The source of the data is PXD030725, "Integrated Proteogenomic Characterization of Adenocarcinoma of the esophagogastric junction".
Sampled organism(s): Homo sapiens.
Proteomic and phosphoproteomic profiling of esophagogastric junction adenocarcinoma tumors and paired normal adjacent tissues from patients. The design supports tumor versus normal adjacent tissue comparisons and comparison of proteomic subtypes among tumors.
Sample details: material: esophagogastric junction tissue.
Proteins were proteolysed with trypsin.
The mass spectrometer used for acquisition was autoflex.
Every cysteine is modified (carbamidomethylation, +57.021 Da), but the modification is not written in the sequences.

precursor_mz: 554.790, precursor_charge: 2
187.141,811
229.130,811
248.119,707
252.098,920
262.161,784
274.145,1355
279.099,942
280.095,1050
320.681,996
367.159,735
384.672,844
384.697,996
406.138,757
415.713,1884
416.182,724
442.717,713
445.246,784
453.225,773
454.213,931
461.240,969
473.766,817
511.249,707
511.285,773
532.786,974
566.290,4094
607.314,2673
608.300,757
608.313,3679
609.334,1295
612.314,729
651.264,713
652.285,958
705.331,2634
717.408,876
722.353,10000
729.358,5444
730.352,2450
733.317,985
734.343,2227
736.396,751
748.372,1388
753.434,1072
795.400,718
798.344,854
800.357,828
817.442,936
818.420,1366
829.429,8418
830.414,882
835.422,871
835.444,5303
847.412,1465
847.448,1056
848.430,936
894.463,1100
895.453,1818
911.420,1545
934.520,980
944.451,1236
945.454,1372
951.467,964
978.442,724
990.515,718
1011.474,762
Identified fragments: b3 = 274.145; y4 = 461.240; y9²⁺ = 511.285; y5 = 608.313; y6-NH3 = 705.331; y6 = 722.353; y7-H2O = 817.442; y7-NH3 = 818.420; y7 = 835.444; y8 = 934.520
Call: SSVLNFATNR (0.99)
Theoretical neutral mass: 1107.5673 Da | Cleavages seen: 6 of 9 | Measured neutral mass: 1107.565 Da